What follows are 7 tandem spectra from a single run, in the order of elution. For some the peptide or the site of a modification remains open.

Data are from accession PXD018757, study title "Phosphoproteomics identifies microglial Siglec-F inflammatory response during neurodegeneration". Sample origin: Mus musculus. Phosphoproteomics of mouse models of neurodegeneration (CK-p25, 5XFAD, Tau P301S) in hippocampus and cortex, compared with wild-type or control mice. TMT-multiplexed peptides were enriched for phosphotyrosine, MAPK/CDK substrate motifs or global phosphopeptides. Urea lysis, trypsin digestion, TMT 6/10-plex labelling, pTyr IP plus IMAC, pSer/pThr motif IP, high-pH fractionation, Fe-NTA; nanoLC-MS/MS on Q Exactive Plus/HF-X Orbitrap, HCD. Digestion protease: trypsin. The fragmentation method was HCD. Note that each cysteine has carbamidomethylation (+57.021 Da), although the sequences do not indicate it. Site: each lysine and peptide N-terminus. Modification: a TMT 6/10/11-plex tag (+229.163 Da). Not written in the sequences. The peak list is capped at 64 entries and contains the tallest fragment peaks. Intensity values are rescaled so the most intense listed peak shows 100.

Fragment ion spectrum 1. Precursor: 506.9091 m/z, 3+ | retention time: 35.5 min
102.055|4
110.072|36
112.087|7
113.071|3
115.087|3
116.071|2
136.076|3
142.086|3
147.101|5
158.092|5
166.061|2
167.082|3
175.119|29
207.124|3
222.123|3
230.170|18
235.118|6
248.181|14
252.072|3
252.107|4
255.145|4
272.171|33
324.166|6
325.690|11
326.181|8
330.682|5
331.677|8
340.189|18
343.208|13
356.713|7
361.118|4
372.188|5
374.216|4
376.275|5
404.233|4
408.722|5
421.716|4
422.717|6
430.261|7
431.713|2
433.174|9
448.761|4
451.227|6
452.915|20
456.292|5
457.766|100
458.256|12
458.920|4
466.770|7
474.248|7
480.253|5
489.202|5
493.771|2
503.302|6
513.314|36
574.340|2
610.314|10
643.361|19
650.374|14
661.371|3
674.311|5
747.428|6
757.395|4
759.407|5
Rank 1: NNM[Oxidation]S[Phospho]PHGIPAR (very likely)
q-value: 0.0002
Protein's organism: Mus musculus
Annotated peaks: 175.119 [y1]; 343.208 [y3]; 456.292 [y4]; 513.314 [y5]; 650.374 [y6]; 325.690 [y6 2+]; 747.428 [y7]; 374.216 [y7 2+]; 458.256 [b2]; 158.092 [y1-NH3]; 326.181 [y3-NH3]; 674.311 [b4-H3PO4]; 430.261 [a2]; 474.248 [precursor-H3PO4 3+]; 110.072 [imm H]; 112.087 [imm R-NH3]; 230.170 [whole tag]

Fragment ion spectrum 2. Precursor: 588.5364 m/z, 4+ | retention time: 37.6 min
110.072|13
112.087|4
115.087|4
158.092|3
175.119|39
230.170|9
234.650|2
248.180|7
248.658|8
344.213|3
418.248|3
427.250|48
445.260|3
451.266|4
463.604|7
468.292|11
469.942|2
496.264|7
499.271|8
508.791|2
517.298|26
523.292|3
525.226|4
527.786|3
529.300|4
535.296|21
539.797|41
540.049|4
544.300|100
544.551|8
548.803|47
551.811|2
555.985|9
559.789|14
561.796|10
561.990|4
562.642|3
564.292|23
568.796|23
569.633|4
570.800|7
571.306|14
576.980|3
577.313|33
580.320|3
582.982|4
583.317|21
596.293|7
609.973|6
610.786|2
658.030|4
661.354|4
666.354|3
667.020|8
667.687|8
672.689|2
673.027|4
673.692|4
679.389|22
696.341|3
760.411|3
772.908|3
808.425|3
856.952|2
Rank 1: GGT[Phospho]PAGSTRGS[Phospho]PTRPNPPVR (very likely)
Protein's organism: Mus musculus
Annotated peaks: 175.119 [y1]; 468.292 [y4]; 234.650 [y4 2+]; 679.389 [y6]; 418.248 [y7 2+]; 517.298 [y9 2+]; 344.213 [b2]; 525.226 [b3]; 158.092 [y1-NH3]; 451.266 [y4-NH3]; 551.811 [y10-H3PO4 2+]; 580.320 [y11-H3PO4 2+]; 427.250 [b3-H3PO4]; 610.786 [b11-H3PO4 2+]; 112.087 [imm R-NH3]; 230.170 [whole tag]

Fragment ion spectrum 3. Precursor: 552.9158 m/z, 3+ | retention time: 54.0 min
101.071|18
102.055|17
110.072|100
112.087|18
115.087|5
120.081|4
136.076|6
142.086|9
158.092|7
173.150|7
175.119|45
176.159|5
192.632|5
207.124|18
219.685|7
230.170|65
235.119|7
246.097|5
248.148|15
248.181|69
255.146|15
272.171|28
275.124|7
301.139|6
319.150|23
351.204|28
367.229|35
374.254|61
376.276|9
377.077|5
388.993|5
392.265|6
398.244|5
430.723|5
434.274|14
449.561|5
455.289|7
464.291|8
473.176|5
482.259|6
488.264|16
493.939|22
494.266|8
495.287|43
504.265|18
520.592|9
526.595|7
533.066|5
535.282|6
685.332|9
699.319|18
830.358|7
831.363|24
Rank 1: HQPHMGDS[Phospho]WPR (near certain)
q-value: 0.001
Protein's organism: Mus musculus
Annotated peaks: 175.119 [y1]; 272.171 [y2]; 367.229 [b1]; 495.287 [b2]; 248.148 [b2 2+]; 430.723 [b5 2+]; 158.092 [y1-NH3]; 255.146 [y2-NH3]; 699.319 [y6-H3PO4]; 830.358 [y7-H3PO4]; 101.071 [imm Q]; 110.072 [imm H]; 112.087 [imm R-NH3]; 230.170 [whole tag]

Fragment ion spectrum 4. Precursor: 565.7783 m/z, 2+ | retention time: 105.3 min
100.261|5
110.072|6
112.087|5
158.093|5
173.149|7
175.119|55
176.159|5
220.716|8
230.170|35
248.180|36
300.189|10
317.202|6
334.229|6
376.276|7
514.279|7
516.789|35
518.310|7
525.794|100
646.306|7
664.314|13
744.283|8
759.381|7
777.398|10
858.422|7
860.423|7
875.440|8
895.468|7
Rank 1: SS[Phospho]EMLVR (very likely); S[Phospho]SEMLVR (long shot)
Positional isomers that this scan does not fully resolve.
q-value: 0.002
Protein's organism: Mus musculus
Annotated peaks (top candidate): 175.119 [y1]; 518.310 [y4]; 317.202 [b1]; 744.283 [b4]; 158.093 [y1-NH3]; 646.306 [b4-H3PO4]; 759.381 [b5-H3PO4]; 516.789 [precursor-H3PO4 2+]; 112.087 [imm R-NH3]; 230.170 [whole tag]

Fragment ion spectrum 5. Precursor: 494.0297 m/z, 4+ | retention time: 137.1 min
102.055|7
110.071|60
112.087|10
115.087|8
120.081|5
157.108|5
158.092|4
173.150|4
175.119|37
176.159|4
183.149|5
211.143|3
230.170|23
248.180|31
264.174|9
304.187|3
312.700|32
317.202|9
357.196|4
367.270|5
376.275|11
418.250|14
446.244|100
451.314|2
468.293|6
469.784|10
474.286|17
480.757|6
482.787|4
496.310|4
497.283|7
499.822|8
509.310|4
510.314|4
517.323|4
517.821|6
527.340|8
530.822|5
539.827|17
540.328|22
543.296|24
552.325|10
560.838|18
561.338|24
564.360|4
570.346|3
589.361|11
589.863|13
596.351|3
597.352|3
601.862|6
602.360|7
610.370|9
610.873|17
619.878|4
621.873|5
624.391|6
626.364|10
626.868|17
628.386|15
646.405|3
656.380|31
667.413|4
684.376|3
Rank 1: SEPLVSGIRT[Phospho]PPVRR (very likely)
Protein's organism: Mus musculus
Annotated peaks: 175.119 [y1]; 527.340 [y4]; 264.174 [y4 2+]; 624.391 [y5]; 312.700 [y5 2+]; 317.202 [b1]; 446.244 [b2]; 543.296 [b3]; 656.380 [b4]; 157.108 [y1-H2O]; 158.092 [y1-NH3]; 510.314 [y4-NH3]; 304.187 [y5-NH3 2+]; 517.323 [y9-H3PO4 2+]; 560.838 [y10-H3PO4 2+]; 610.370 [y11-H3PO4 2+]; 626.364 [b10-H3PO4 2+]; 418.250 [a2]; 628.386 [a4]; 183.149 [int(PL-CO)]; 211.143 [int(PL)]; 102.055 [imm E]; 112.087 [imm R-NH3]; 230.170 [whole tag]; 561.338 [y10-H3PO4 2+ iso1]

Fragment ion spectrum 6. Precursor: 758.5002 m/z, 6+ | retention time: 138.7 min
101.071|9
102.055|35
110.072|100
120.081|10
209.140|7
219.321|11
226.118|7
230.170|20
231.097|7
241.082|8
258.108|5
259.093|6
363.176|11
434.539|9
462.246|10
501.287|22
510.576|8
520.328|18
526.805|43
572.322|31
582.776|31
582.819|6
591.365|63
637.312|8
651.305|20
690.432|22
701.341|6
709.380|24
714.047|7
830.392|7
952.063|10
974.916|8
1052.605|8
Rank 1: AAEAHPQDDHVEEECFHDCS[Phospho]ASFEEEQPGAHVAGSK (toss-up); AAEAHPQDDHVEEECFHDCSAS[Phospho]FEEEQPGAHVAGSK (toss-up)
Positional isomers that this scan does not fully resolve.
Protein's organism: Mus musculus
Annotated peaks (top candidate): 520.328 [y3]; 591.365 [y4]; 690.432 [y5]; 1052.605 [y9]; 526.805 [y9 2+]; 501.287 [b3]; 572.322 [b4]; 709.380 [b5]; 582.776 [b9 2+]; 651.305 [b10 2+]; 434.539 [b10 3+]; 510.576 [b12 3+]; 226.118 [int(PQ)]; 231.097 [int(EE-CO)]; 241.082 [int(EE-H2O)]; 258.108 [int(EQ)]; 259.093 [int(EE)]; 363.176 [int(HPQ)]; 462.246 [int(PGAHV)]; 101.071 [imm Q]; 102.055 [imm E]; 110.072 [imm H]; 120.081 [imm F]; 230.170 [whole tag]

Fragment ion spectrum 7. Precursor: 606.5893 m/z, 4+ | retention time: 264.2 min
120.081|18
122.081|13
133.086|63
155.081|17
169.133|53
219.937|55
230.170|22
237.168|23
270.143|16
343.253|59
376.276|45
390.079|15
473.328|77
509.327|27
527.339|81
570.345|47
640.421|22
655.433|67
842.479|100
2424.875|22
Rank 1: LPSISDLDSIFGPVLS[Phospho]PK (very likely)
Protein's organism: Mus musculus
Annotated peaks: 376.276 [y1]; 473.328 [y2]; 237.168 [y2 2+]; 343.253 [b1]; 527.339 [b3]; 640.421 [b4]; 842.479 [b6]; 655.433 [y4-H3PO4]; 509.327 [b3-H2O]; 155.081 [int(GP)]; 120.081 [imm F]; 230.170 [whole tag]